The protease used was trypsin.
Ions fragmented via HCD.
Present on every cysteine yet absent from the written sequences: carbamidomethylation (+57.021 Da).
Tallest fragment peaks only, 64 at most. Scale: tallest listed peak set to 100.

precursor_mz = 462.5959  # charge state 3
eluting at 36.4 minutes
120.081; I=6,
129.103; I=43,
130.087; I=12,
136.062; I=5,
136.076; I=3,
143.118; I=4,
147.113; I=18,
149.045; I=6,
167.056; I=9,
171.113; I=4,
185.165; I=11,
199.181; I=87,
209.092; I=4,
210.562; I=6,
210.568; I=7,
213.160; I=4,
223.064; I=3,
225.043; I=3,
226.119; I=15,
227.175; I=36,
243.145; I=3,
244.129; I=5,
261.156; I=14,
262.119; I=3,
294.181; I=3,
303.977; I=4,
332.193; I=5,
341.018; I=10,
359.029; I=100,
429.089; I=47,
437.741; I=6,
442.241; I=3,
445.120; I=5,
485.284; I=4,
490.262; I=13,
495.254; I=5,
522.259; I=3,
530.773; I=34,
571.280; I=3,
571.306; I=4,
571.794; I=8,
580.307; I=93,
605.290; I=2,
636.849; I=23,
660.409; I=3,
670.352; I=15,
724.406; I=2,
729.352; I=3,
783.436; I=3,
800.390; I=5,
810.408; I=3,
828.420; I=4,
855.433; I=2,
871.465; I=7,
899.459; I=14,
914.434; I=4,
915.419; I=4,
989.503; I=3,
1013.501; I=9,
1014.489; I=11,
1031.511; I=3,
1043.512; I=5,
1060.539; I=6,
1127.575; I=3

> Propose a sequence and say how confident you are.
LLVADRIN(+0.98)GTANK, probability 99%

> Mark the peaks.
147.113: y1; 261.156: y2; 332.193: y3; 490.262: y5; 605.290: y6; 437.741: y8^2; 989.503: y9; 495.254: y9^2; 1060.539: y10; 530.773: y10^2; 580.307: y11^2; 636.849: y12^2; 227.175: b2; 129.103: y1-H2O; 130.087: y1-NH3; 243.145: y2-H2O; 244.129: y2-NH3; 1043.512: y10-NH3; 522.259: y10-NH3^2; 571.306: y11-H2O^2; 571.794: y11-NH3^2; 199.181: a2; 143.118: internal-VA-CO; 171.113: internal-VA; 185.165: internal-LV-CO; 213.160: internal-LV; 442.241: internal-VADR

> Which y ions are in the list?
y1, y2, y3, y5, y6, y8, y9, y10, y11 and y12.

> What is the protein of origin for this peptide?
CUGBP, Elav-like family member 2 (Celf2, A0AAA9WVX7), residues 19 to 31.

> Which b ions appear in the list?
b2.